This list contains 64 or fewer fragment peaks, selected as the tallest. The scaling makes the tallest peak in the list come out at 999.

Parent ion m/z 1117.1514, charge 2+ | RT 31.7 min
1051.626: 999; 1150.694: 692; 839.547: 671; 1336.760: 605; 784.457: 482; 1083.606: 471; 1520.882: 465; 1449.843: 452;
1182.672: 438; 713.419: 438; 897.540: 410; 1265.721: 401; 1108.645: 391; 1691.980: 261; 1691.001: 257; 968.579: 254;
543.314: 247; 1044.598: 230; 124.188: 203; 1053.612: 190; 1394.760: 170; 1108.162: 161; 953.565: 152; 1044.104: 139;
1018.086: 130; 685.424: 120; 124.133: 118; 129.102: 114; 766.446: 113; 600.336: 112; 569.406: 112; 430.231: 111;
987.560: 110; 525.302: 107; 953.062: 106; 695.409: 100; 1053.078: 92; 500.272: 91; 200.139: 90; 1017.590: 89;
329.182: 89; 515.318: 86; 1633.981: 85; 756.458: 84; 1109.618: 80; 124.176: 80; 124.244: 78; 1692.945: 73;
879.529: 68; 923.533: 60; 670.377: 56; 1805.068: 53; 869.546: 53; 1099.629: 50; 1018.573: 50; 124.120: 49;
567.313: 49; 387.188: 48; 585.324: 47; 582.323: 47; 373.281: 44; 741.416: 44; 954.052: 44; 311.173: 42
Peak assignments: 373.281 is y3 +LLK; 569.406 is y5 +PV; 839.547 is y7 +NR; 1051.626 is y9 +PD; 1150.694 is y10 +V; 1265.721 is y11 +D; 1336.760 is y12 +A; 1449.843 is y13 +L; 1520.882 is y14 +A; 1691.001 is y16 +GL; 953.062 is y18^2+ +TL; 1017.590 is y19^2+ +E; 200.139 is b2 +AK; 329.182 is b3 +E; 430.231 is b4 +T; 543.314 is b5 +L; 600.336 is b6 +G; 713.419 is b7 +L; 784.457 is b8 +A; 897.540 is b9 +L; 968.579 is b10 +A; 1083.606 is b11 +D; 1182.672 is b12 +V; 1394.760 is b14 +PD; 987.560 is b19^2+; 1044.104 is b20^2+ +L; 129.102 is y1-H2O; 311.173 is b3-H2O; 525.302 is b5-H2O; 582.323 is b6-H2O; 695.409 is b7-H2O; 766.446 is b8-H2O; 879.529 is b9-H2O; 515.318 is a5; 685.424 is a7; 756.458 is a8; 869.546 is a9; 1108.645 is precursor-NH3^2+; 953.565 is y18^2+ isotope; 1018.086 is y19^2+ isotope; 1044.598 is b20^2+ isotope
Peptide: AKETLGLALADVPDNRPVLLK (high, 99%)
Mods: none | Molecular formula: C100H173N27O30 | Calculated monoisotopic mass: 2232.2842 Da | Error: +1.8 ppm | Protein match: PpiC-type peptidyl-prolyl cis-trans isomerase (Amuc_0167, B2ULW7) | Protein's organism: Akkermansia muciniphila | Order not fixed by the main ion series: A1-K2, P13-D14, N15-R16, P17-V18

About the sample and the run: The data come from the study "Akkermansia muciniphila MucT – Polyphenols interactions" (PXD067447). Species: Akkermansia muciniphila ATCC BAA-835. Sample details: strain: MucT (ATCC BAA-835); material: cells; medium: basal medium; treatment: vehicle control; time: 12 h. Protease used: trypsin. Instrument and fragmentation method: Orbitrap Exploris 480, HCD.